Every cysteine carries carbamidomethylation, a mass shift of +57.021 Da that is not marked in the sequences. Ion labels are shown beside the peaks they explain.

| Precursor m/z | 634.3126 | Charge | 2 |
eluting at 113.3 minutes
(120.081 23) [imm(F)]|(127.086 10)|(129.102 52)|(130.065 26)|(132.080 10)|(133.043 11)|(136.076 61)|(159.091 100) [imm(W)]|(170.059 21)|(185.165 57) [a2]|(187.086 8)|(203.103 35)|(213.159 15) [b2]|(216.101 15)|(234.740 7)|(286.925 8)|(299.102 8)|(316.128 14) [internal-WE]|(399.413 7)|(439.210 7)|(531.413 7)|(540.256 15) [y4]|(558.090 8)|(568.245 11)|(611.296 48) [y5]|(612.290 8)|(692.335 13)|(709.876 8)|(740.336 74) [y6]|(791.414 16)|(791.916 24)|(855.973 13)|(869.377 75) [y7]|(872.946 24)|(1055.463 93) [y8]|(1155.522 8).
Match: LVWEEAMSRF (near certain)
Modified residues: none
Precursor mass error: +3.1 ppm
Cleavages seen: 5 of 9
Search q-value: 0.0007
Source protein: Extracellular matrix protein 1 (ECM1, Q16610)
Protein positions: 235-244
Measured neutral mass: 1266.611 Da

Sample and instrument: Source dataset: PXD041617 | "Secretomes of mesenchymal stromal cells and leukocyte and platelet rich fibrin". This one is from Homo sapiens. Recorded for this sample: material: L-PRF conditioned medium; extract: conditioned medium, 3 kDa ultrafiltration. Digest: trypsin. Measured on LTQ Orbitrap Elite (HCD).